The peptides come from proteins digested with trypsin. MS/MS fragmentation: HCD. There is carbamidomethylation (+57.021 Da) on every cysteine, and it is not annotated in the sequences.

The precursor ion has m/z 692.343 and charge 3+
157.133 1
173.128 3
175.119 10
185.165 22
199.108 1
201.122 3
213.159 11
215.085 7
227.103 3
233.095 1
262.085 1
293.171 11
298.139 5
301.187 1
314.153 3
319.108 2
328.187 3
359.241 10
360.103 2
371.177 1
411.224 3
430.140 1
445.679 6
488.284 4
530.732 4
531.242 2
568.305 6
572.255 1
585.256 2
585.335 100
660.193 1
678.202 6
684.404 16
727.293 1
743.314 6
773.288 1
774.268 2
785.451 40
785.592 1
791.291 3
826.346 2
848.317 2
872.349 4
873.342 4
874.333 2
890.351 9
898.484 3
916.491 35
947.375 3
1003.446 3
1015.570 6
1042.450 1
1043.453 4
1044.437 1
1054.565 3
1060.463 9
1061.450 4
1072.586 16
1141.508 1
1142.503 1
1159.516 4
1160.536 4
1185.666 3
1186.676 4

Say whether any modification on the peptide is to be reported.
Affirmative: oxidation on M8.

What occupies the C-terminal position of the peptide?
Arginine, R.

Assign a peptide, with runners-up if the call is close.
VIDDEGNM(+15.99)LGVMTVPEALR (99%)

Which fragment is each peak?
173.128 = internal TV-CO | 175.119 = y1 | 185.165 = a2 | 199.108 = internal PE-CO | 201.122 = internal TV | 213.159 = b2 | 215.085 = internal MT-H2O | 227.103 = internal PE | 233.095 = internal MT | 262.085 = internal NM(+15.99) | 293.171 = y5++ | 298.139 = internal PEA | 319.108 = internal GNM(+15.99) | 328.187 = b3 | 359.241 = y3 | 360.103 = internal DDE | 411.224 = internal PEAL | 488.284 = y4 | 568.305 = y5-NH3 | 572.255 = b5 | 585.335 = y5 | 684.404 = y6 | 743.314 = b7 | 785.451 = y7 | 872.349 = b8-H2O | 890.351 = b8 | 898.484 = y8-H2O | 916.491 = y8 | 1003.446 = b9 | 1015.570 = y9 | 1042.450 = b10-H2O | 1054.565 = y10-H2O | 1060.463 = b10 | 1072.586 = y10 | 1141.508 = b11-H2O | 1142.503 = b11-NH3 | 1159.516 = b11 | 1185.666 = y11 | 1186.676 = y11 iso1

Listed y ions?
y1, y3, y4, y5, y6, y7, y8, y9, y10 and y11.

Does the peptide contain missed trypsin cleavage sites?
Missed sites: 0.

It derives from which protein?
Translation initiation factor IF-3 (infC, A0A1Z3N990, Bdellovibrio bacteriovorus), residues 14 to 32.